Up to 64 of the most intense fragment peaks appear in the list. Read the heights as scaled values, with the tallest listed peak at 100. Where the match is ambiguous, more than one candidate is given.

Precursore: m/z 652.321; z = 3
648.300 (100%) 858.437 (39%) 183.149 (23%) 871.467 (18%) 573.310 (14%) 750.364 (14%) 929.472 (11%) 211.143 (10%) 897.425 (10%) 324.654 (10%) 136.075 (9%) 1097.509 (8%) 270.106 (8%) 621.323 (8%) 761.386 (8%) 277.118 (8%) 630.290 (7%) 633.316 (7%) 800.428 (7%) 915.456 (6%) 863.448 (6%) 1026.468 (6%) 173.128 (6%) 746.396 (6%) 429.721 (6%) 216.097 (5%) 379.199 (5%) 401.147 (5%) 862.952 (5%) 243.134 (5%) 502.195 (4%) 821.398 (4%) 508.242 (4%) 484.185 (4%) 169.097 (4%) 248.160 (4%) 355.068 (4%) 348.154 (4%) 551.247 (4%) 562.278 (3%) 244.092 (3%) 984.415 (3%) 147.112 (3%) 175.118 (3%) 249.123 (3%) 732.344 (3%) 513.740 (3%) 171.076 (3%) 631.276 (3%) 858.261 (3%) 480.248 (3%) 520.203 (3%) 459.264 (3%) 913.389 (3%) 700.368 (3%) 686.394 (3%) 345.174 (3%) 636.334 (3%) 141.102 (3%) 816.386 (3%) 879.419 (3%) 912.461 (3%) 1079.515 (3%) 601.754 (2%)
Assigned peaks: 136.08 is imm(Y), 141.10 is internal AP-CO, 147.11 is y1, 169.10 is internal AP, 183.15 is internal PL-CO, 211.14 is internal PL, 243.13 is internal IE, 248.16 is y2, 249.12 is internal EF-CO, 270.11 is internal PGD, 277.12 is internal EF, 324.65 is y6 2+, 345.17 is b3, 348.15 is internal FEA, 379.20 is y3, 401.15 is internal PGDM, 429.72 is y8 2+, 502.20 is internal PGDMT, 508.24 is b4, 513.74 is b8 2+, 551.25 is y5, 621.32 is b5, 630.29 is y6-H2O, 631.28 is y6-NH3, 648.30 is y6, 732.34 is b6-H2O, 750.36 is b6, 761.39 is y7, 858.44 is y8, 879.42 is b7-H2O, 897.43 is b7, 929.47 is y9, 1026.47 is b8, 1097.51 is b9
Assignment: TDKYIEFEAPLPGDMTK, 99%
Mods: none
Chemical formula: C88H135N19O29S
Protein match: Pseudouridine synthase (BATR1942_05525, A0ABM5LW04)
Protein's organism: Bacillus atrophaeus
Observed mass: 1953.941 Da
Order not fixed by the main ion series: T1-K3, G13-D14

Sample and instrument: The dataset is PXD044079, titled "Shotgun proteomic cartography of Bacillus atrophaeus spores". Species sampled: Bacillus atrophaeus ATCC 9372. Sample conditions: strain: ATCC 9372; material: spores; extract: SDS-PAGE single band, trypsin digest. Digestion of the proteins employed trypsin. Mass spectrometer used: Q Exactive HF.